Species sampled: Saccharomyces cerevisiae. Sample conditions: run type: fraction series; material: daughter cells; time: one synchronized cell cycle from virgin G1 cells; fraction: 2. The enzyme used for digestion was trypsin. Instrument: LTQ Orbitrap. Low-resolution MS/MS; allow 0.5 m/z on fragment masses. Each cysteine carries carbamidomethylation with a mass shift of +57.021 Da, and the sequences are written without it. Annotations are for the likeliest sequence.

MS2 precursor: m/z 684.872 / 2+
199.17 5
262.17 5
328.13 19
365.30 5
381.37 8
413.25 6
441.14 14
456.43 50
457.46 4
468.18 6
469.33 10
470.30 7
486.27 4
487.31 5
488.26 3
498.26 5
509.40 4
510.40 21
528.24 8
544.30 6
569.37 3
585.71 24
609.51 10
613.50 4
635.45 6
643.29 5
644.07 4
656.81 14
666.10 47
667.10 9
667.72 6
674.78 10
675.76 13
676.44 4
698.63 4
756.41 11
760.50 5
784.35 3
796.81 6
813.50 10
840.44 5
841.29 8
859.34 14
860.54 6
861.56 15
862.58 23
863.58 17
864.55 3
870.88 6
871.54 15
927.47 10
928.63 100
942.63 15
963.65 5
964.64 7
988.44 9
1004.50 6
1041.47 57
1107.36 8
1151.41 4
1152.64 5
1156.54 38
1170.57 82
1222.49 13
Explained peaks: {"381.37": "y3", "510.40": "y4", "609.51": "y5", "756.41": "y6", "871.54": "y7", "928.63": "y8", "1041.47": "y9", "1170.57": "y10", "585.71": "y10++", "635.45": "y11++", "199.17": "b2", "328.13": "b3", "441.14": "b4", "498.26": "b5", "613.50": "b6", "760.50": "b7", "859.34": "b8", "988.44": "b9", "1152.64": "y10-H2O", "841.29": "b8-H2O", "413.25": "a4", "675.76": "precursor-H2O++"}
Hits:
* VVEIGDFVELDK(+6.02) (high)
Modifications: a heavy SILAC label on K12
Share of listed intensity explained: 51%
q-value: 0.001
Protein: Twinfilin-1 (TWF1, P53250)
Residues: 281-292
Organism: Saccharomyces cerevisiae